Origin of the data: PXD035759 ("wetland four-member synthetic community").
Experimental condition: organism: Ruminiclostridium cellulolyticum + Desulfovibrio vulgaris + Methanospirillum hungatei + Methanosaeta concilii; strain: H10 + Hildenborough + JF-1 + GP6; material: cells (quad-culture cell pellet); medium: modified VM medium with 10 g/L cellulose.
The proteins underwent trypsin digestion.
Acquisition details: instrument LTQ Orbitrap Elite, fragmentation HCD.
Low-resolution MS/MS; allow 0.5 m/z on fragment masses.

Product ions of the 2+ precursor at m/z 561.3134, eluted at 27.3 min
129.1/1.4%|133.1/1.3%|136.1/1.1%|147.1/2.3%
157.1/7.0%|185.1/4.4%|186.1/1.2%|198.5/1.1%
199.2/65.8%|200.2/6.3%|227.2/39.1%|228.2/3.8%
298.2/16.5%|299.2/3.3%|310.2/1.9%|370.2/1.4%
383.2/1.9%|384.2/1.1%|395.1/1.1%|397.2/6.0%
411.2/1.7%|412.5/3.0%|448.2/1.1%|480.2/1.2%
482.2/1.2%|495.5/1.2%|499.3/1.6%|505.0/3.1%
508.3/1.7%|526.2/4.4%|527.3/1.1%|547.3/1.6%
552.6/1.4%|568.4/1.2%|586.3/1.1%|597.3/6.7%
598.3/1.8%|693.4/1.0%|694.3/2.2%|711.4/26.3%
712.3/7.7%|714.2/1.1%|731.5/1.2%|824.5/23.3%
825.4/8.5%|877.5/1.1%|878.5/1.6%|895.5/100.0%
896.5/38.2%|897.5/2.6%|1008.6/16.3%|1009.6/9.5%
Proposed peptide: ILAINAESYK [almost certain, 99%]
Chemical formula: C51H84N12O16
Calculated mass: 1120.6128 Da
Error: -0.5 ppm
Explained intensity: 85%
Backbone bonds with an ion: 8 of 9
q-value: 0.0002
Source protein: Orn/DAP/Arg decarboxylase 2 (Ccel_3255, B8I0Y8)
Residues: 106-115
Species: Ruminiclostridium cellulolyticum
Residues whose order the peaks leave open: S8-Y9
Explained peaks:
  147.1 y1
  199.2 a2
  227.2 b2
  298.2 b3
  397.2 y3
  505.0 y9^2
  526.2 y4
  527.3 y4 13C
  597.3 y5
  598.3 y5 13C
  694.3 y6-NH3
  711.4 y6
  712.3 y6 13C
  824.5 y7
  825.4 y7 13C
  895.5 y8
  896.5 y8 13C
  1008.6 y9
  1009.6 y9 13C